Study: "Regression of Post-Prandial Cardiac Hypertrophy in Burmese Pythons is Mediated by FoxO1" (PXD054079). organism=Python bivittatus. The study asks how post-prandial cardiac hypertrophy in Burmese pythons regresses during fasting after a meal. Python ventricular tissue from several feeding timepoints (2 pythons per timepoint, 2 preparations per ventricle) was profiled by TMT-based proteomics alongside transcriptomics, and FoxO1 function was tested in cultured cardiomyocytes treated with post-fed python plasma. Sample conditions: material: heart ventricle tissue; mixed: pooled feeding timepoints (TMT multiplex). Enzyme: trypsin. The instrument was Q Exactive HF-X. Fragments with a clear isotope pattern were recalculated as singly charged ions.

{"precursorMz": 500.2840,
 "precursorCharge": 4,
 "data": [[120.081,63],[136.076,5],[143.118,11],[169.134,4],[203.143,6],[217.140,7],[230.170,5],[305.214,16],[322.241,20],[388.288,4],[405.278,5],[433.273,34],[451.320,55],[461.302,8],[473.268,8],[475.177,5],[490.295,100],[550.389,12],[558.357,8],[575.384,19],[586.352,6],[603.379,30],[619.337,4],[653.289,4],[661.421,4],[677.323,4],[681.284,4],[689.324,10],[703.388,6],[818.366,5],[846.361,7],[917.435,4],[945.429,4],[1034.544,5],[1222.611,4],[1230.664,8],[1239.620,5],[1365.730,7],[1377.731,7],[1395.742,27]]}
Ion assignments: {"imm(F)": 120.081, "imm(Y)": 136.076, "cleaved tag": 305.214, "a1": 405.278, "b1": 433.273, "y1": 451.320, "b2-NH3": 473.268, "b2": 490.295, "y2": 550.389, "a3": 575.384, "b3-NH3": 586.352, "b3": 603.379, "y3": 703.388, "y6-H2O": 1034.544, "y8-H2O": 1230.664, "y9-H2O": 1377.731, "y9": 1395.742}
Plausible peptides:
1. [TMTpro]-QGIFPVSYVEVK[TMTpro] + an aluminium ion in place of three protons (+23.958 Da) (site open)	fairly confident, 90%
Protein's organism: Python bivittatus